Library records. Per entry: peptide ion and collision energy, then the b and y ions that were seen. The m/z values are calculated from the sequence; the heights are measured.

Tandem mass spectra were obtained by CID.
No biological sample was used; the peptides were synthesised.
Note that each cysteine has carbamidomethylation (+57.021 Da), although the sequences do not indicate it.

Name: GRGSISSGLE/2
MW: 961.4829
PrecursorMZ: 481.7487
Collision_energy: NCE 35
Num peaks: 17
148.060 25 y1
214.130 2 b2
261.145 12 y2
318.166 7 y3
351.680 6 b8²⁺
358.183 3 b4
405.198 15 y4
408.222 64 b9²⁺
453.238 2 y9²⁺
471.267 24 b5
492.230 8 y5
558.299 21 b6
605.314 2 y6
645.331 17 b7
702.353 32 b8
749.368 1 y8
815.437 100 b9

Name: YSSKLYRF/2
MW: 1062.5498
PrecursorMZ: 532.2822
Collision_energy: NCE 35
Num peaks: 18
166.086 2 y1
233.618 7 b4²⁺
251.103 10 b2
322.187 10 y2
338.135 2 b3
363.719 12 y5²⁺
407.235 69 y6²⁺
449.743 63 b7²⁺
450.751 75 y7²⁺
466.230 9 b4
485.251 65 y3
579.314 15 b5
598.335 100 y4
726.430 27 y5
742.377 4 b6
813.462 42 y6
898.478 2 b7
900.494 9 y7

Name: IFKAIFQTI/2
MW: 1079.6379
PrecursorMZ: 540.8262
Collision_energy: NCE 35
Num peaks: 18
233.150 38 y2
261.160 18 b2
361.208 15 y3
389.255 10 b3
410.750 2 y7²⁺
424.755 5 b7²⁺
460.292 15 b4
475.279 67 b8²⁺
484.284 54 y8²⁺
508.277 67 y4
573.376 100 b5
621.361 4 y5
692.398 15 y6
720.444 30 b6
820.493 42 y7
848.503 42 b7
949.551 16 b8
967.561 6 y8

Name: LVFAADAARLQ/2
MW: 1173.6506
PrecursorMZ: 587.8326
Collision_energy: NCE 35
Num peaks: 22
213.160 21 b2
260.160 41 y2
360.228 19 b3
372.704 2 y7²⁺
416.262 86 y3
431.265 25 b4
458.256 19 b9²⁺
481.756 79 y9²⁺
487.299 67 y4
502.302 48 b5
514.798 13 b10²⁺
531.291 5 y10²⁺
558.336 38 y5
617.329 20 b6
673.363 100 y6
688.366 37 b7
744.400 85 y7
759.404 55 b8
815.437 43 y8
915.505 93 b9
962.505 81 y9
1028.589 74 b10

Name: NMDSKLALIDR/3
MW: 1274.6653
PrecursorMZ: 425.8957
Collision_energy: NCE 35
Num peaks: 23
175.119 2 y1
202.119 2 y3²⁺
246.091 14 b2
258.661 7 y4²⁺
290.146 7 y2
294.179 2 y5²⁺
350.721 1 y6²⁺
361.118 2 b3
380.687 5 b7²⁺
403.230 22 y3
414.769 42 y7²⁺
437.229 6 b8²⁺
458.285 16 y8²⁺
493.771 2 b9²⁺
515.798 100 y9²⁺
516.314 87 y4
576.245 1 b5
581.318 7 y10²⁺
587.351 7 y5
689.329 1 b6
700.435 1 y6
760.366 3 b7
873.450 1 b8

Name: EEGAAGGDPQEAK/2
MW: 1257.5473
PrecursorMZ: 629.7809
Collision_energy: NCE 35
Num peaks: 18
259.092 4 b2
316.114 3 b3
372.680 35 y7²⁺
387.151 6 b4
436.709 8 y9²⁺
458.188 13 b5
472.228 11 y10²⁺
500.738 24 y11²⁺
515.210 11 b6
565.260 11 y12²⁺
572.231 26 b7
687.258 20 b8
744.352 26 y7
801.374 100 y8
872.411 47 y9
943.448 5 y10
1000.469 19 y11
1112.449 8 b12

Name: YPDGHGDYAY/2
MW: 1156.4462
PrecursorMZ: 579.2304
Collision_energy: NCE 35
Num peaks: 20
182.081 29 y1
253.118 13 y2
261.123 2 b2
371.643 3 b7²⁺
376.150 4 b3
416.182 8 y3
433.172 1 b4
453.175 6 b8²⁺
488.693 54 b9²⁺
497.699 29 y9²⁺
531.209 1 y4
570.231 81 b5
627.252 3 b6
725.289 2 y6
742.279 16 b7
782.310 3 y7
897.337 8 y8
905.342 29 b8
976.380 100 b9
994.390 7 y9

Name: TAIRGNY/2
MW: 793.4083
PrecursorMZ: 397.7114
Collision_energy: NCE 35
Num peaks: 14
173.092 32 b2
182.081 13 y1
286.176 3 b3
296.124 2 y2
307.174 3 b6²⁺
311.669 2 y5²⁺
347.188 2 y6²⁺
353.146 5 y3
442.277 8 b4
499.299 1 b5
509.247 16 y4
613.342 19 b6
622.331 100 y5
693.368 4 y6

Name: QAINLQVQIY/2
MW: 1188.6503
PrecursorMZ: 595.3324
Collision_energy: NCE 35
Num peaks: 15
182.081 24 y1
295.165 38 y2
313.187 10 b3
423.224 41 y3
427.230 7 b4
522.292 59 y4
540.314 31 b5
650.351 31 y5
668.373 62 b6
763.435 10 y6
767.441 55 b7
877.478 14 y7
895.500 100 b8
990.562 10 y8
1008.584 59 b9

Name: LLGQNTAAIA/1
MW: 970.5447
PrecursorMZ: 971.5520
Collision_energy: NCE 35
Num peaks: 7
526.298 3 b5
560.304 1 y6
627.346 3 b6
698.383 10 b7
745.384 3 y8
769.420 31 b8
882.504 100 b9